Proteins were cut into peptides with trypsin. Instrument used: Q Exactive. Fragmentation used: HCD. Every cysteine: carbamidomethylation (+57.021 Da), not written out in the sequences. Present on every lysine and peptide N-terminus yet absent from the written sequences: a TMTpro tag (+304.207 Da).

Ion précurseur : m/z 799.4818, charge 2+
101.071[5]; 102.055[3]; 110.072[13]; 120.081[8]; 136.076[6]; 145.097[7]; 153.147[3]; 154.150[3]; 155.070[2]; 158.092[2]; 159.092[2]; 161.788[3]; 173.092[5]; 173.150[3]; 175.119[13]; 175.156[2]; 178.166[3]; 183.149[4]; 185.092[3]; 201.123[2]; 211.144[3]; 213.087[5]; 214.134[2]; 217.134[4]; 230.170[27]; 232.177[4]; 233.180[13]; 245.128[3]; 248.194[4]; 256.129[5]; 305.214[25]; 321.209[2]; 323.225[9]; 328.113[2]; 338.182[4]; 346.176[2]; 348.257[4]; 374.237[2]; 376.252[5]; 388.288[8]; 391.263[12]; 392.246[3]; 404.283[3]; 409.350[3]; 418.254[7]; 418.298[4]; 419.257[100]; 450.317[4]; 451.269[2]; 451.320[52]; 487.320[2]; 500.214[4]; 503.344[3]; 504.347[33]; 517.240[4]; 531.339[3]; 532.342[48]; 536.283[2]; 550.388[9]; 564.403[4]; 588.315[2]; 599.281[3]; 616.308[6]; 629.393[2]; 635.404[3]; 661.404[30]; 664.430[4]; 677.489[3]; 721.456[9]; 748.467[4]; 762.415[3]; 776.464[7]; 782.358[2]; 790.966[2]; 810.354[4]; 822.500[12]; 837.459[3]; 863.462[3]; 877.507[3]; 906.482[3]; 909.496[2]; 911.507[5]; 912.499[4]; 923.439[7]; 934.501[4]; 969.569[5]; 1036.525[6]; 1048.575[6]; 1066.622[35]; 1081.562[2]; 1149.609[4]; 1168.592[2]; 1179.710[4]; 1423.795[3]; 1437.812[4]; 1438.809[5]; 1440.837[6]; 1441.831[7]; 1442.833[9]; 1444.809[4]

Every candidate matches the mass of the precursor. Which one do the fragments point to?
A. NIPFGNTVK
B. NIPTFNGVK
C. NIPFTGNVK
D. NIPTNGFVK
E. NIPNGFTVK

NIPFTGNVK, option C. Matches (b and y ions) = 11 for A, 11 for B, 14 for C, 9 for D and 9 for E.

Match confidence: 99%
Fragment assignments:
120.081: immonium F
183.149: internal-IP-CO
211.144: internal-IP
217.134: internal-PF-CO
245.128: internal-PF
305.214: cleaved tag
346.176: internal-PFT
391.263: a1
419.257: b1
451.320: y1
504.347: a2
517.240: internal-PFTGN
532.342: b2
550.388: y2
616.308: internal-PFTGNV
629.393: b3
664.430: y3
721.456: y4
748.467: a4
776.464: b4
790.966: precursor-NH3 2+
822.500: y5
877.507: b5
969.569: y6
1048.575: b7
1066.622: y7
1179.710: y8